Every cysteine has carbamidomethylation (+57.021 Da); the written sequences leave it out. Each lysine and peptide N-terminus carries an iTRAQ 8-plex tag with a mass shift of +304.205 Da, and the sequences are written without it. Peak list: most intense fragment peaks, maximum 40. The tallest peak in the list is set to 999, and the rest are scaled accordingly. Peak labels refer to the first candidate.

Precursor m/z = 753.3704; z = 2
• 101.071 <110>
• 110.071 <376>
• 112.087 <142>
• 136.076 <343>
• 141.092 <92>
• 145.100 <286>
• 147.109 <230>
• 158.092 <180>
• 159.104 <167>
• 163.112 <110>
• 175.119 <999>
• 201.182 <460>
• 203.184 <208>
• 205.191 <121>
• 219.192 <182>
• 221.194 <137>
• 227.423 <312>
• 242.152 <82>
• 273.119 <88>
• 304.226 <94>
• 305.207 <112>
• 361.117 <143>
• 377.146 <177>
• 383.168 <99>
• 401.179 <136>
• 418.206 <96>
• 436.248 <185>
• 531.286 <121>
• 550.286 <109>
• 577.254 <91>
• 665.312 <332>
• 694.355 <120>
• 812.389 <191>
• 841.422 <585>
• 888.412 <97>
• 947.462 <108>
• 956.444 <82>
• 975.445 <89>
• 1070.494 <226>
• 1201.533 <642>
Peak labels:
| m/z | ion |
|---|---|
| 101.071 | imm Q |
| 112.087 | imm R-NH3 |
| 136.076 | imm Y |
| 158.092 | y1-NH3+ |
| 175.119 | y1+ |
| 273.119 | y2-NH3+ |
| 377.146 | NDF internal |
| 401.179 | y3-NH3+ |
| 418.206 | y3+ |
| 436.248 | b1+ |
| 531.286 | y4+ |
| 550.286 | b2+ |
| 665.312 | b3+ |
| 694.355 | y5+ |
| 812.389 | b4+ |
| 841.422 | y6+ |
| 947.462 | a5+ |
| 956.444 | y7+ |
| 975.445 | b5+ |
| 1070.494 | y8+ |
ID: MNDFYIQDR 99%
Mass error: -1.6 ppm | Explained intensity: 52% | Bonds covered: 7 of 8 | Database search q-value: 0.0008 | Order not shown by the fragments: Q7-D8

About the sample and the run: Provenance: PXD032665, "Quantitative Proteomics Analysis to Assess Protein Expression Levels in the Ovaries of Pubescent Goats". The specimen is from Capra hircus. Sample details: strain: Anhui white goat; material: ovary; itraq mix: prepubertal and pubertal ovaries. The digesting enzyme was trypsin. What were the spectra measured on? Q Exactive HF.